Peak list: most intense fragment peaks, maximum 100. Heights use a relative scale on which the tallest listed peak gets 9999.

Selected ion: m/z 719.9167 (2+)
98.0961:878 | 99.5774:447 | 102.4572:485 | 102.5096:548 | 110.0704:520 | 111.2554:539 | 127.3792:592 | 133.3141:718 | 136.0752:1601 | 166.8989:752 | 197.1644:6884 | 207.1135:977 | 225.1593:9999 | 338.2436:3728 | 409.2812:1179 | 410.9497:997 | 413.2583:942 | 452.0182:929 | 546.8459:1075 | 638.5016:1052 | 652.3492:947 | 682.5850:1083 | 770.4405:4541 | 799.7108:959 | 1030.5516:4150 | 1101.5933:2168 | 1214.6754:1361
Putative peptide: (+26)-VVIAPYPAINDLK
Certainty: 35%
Peaks accounted for: 98.0961 a1+ | 136.0752 imm. Y | 197.1644 a2+ | 225.1593 b2+ | 338.2436 b3+ | 409.2812 b4+ | 770.4405 y7+ | 1030.5516 y9+ | 1101.5933 y10+ | 1214.6754 y11+

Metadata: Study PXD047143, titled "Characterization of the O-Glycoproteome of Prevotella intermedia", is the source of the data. Source species: Prevotella intermedia ATCC 25611 = DSM 20706. Sample details: strain: ATCC 25611. The peptides come from proteins digested with trypsin. Spectra from Orbitrap Fusion Lumos.